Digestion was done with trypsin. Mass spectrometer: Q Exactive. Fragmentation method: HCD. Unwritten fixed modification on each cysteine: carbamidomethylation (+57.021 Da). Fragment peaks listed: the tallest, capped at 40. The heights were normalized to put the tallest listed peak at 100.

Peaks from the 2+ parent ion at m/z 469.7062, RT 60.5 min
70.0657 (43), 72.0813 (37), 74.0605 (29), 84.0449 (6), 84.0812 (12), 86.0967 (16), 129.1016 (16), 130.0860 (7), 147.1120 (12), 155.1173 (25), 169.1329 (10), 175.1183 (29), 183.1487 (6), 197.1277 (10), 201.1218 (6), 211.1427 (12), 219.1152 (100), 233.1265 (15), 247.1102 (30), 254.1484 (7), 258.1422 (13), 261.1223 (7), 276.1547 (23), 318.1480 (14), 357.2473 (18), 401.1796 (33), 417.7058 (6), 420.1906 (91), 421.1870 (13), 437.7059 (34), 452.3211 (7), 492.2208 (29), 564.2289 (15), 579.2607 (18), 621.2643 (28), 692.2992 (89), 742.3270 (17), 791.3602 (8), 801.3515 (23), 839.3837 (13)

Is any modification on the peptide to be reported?
Affirmative: oxidation on M1.

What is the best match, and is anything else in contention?
M[+15.9949]VAEAMDR
P(correct): 0.99

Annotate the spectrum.
175.1183	y(1)
421.1870	y(3)
492.2208	y(4)
621.2643	y(5)
692.2992	y(6)
791.3602	y(7)
247.1102	b(2)
318.1480	b(3)
254.1484	b(3)-CH4SO
219.1152	a(2)
437.7059	parent-CH4SO 2+
72.0813	V immonium
84.0449	E-H2O immonium

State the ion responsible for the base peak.
m/z 219.1152 is assigned as a(2), that is, the first 2 residues (MV), charge 1+, minus CO.

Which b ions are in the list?
b2 and b3.